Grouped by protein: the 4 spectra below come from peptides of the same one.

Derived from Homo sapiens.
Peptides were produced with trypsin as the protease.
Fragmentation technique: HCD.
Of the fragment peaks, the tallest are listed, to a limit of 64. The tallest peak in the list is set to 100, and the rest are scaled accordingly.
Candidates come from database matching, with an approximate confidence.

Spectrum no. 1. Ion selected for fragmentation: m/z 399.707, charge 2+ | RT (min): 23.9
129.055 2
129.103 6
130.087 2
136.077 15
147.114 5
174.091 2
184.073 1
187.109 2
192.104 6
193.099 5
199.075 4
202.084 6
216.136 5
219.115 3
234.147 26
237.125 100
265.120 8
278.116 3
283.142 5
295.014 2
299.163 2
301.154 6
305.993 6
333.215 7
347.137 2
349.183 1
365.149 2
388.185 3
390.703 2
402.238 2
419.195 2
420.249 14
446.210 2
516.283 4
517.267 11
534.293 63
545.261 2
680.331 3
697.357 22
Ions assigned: 147.114 (y1+ +K); 234.147 (y2+ +S); 333.215 (y3+ +V); 420.249 (y4+ +S); 534.293 (y5+ +N); 697.357 (y6+ +Y); 349.183 (y6++); 265.120 (b2+ +TY); 129.103 (y1-H2O+); 130.087 (y1-NH3+); 216.136 (y2-H2O+); 402.238 (y4-H2O+); 516.283 (y5-H2O+); 517.267 (y5-NH3+); 680.331 (y6-NH3+); 237.125 (a2+); 390.703 (p-H2O++); 184.073 (internal NS-H2O); 187.109 (internal SV); 202.084 (internal NS); 278.116 (internal YN); 283.142 (internal NSV-H2O); 301.154 (internal NSV); 347.137 (internal YNS-H2O); 365.149 (internal YNS); 388.185 (internal NSVS); 136.077 (immonium Y)
Proposed sequence: TYNSVSK
Confidence in the match: 99%
Competing matches: none close

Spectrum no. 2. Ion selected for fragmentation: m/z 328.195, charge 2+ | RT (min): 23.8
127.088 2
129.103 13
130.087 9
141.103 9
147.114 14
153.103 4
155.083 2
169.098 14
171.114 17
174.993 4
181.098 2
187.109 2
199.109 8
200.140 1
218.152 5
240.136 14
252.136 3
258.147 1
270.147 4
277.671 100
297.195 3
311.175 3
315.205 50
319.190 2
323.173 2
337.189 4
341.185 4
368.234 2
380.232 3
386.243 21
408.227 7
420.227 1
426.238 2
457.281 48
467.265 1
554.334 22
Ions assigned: 147.114 (y1+ +K); 218.152 (y2+ +A); 315.205 (y3+ +P); 386.243 (y4+ +A); 457.281 (y5+ +A); 554.334 (y6+ +P); 277.671 (y6++); 199.109 (b2+ +TP); 270.147 (b3+ +A); 341.185 (b4+ +A); 129.103 (y1-H2O+); 130.087 (y1-NH3+); 200.140 (y2-H2O+); 297.195 (y3-H2O+); 368.234 (y4-H2O+); 181.098 (b2-H2O+); 252.136 (b3-H2O+); 323.173 (b4-H2O+); 420.227 (b5-H2O+); 171.114 (a2+); 319.190 (p-H2O++); 141.103 (internal PA-CO); 169.098 (internal PA); 240.136 (internal PAA); 311.175 (internal AAPA); 337.189 (internal PAAP); 408.227 (internal PAAPA)
Proposed sequence: TPAAPAK
Confidence in the match: 99%
Competing matches: none close

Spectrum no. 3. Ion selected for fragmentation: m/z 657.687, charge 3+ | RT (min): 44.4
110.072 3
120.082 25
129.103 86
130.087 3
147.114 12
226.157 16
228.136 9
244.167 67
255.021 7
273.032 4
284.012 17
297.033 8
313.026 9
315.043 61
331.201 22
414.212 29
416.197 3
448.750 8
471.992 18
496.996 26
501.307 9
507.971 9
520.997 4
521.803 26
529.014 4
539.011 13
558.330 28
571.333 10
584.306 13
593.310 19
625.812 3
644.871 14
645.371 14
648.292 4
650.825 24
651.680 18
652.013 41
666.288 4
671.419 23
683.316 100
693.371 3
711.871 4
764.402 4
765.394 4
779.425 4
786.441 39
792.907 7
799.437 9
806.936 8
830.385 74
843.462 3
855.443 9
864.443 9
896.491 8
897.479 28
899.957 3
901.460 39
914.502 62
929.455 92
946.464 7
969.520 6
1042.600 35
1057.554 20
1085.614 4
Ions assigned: 147.114 (y1+ +K); 244.167 (y2+ +P); 331.201 (y3+ +S); 501.307 (y5+ +GL); 558.330 (y6+ +G); 671.419 (y7+ +I); 786.441 (y8+ +D); 914.502 (y9+ +Q); 1042.600 (y10+ +K); 521.803 (y10++); 571.333 (y11++ +V); 644.871 (y12++ +F); 779.425 (y15++ +PGD); 414.212 (b3+ +RQE); 683.316 (b6+ +PGD); 830.385 (b7+ +F); 929.455 (b8+ +V); 1057.554 (b9+ +K); 593.310 (b10++ +Q); 650.825 (b11++ +D); 864.443 (b16++); 129.103 (y1-H2O+); 130.087 (y1-NH3+); 226.157 (y2-H2O+); 896.491 (y9-H2O+); 897.479 (y9-NH3+); 448.750 (y9-H2O++); 666.288 (b6-NH3+); 584.306 (b10-H2O++); 855.443 (b16-H2O++); 901.460 (a8+); 651.680 (p-H2O+++); 652.013 (p-NH3+++); 228.136 (internal IGG); 120.082 (immonium F); 645.371 (y12++ isotope)
Proposed sequence: RQEPGDFVKQDIGGLSPK
Confidence in the match: 99%
Competing matches: none close

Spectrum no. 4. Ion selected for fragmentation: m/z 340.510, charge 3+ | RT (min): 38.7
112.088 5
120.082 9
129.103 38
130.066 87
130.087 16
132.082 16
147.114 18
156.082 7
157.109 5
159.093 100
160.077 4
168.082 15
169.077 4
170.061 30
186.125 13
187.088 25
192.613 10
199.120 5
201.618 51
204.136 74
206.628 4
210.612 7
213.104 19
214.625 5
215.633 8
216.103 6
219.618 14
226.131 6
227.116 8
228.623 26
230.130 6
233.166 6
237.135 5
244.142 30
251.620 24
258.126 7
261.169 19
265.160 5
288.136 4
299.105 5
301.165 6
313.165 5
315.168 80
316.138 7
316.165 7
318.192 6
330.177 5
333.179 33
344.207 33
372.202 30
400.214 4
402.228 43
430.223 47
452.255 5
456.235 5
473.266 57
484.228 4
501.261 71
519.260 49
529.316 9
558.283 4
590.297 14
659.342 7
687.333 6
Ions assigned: 147.114 (y1+ +K); 204.136 (y2+ +G); 333.179 (y3+ +E); 519.260 (y4+ +W); 590.297 (y5+ +A); 244.142 (b2+ +RS); 430.223 (b3+ +W); 501.261 (b4+ +A); 129.103 (y1-H2O+); 130.087 (y1-NH3+); 186.125 (y2-H2O+); 315.168 (y3-H2O+); 251.620 (y4-NH3++); 226.131 (b2-H2O+); 227.116 (b2-NH3+); 402.228 (a3+); 473.266 (a4+); 230.130 (internal WA-CO); 258.126 (internal WA); 112.088 (immonium R-NH3); 159.093 (immonium W)
Proposed sequence: RSWAWEGK
Confidence in the match: 99%
Competing matches: none close

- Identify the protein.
  Gamma-aminobutyric acid receptor subunit alpha-3 (GABRA3, P34903).

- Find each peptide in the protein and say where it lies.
  RQEPGDFVKQDIGGLSPK (34-51), RSWAWEGK (365-372), TPAAPAK (384-390), TYNSVSK (448-454).

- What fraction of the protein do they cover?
  40 of its 492 residues (8%).